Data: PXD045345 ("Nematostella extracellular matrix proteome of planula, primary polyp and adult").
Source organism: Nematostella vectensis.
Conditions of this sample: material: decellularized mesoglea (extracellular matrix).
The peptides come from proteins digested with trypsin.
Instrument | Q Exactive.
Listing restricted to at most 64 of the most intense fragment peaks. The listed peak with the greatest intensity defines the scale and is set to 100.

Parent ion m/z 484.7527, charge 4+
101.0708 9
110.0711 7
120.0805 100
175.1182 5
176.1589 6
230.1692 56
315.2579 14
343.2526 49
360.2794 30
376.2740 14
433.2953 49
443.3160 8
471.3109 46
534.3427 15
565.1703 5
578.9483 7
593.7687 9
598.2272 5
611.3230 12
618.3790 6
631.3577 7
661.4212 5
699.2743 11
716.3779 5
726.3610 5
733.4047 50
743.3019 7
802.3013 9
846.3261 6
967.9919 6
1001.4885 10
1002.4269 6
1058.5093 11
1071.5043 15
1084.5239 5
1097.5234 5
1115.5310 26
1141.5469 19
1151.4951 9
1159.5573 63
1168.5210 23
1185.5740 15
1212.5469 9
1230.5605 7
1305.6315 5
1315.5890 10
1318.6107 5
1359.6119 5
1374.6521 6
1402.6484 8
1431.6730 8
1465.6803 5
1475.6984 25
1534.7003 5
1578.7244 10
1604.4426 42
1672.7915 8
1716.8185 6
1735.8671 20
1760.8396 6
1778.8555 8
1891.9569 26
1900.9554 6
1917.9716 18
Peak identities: none made
Best hit: unidentified
Observed mass: 1934.982 Da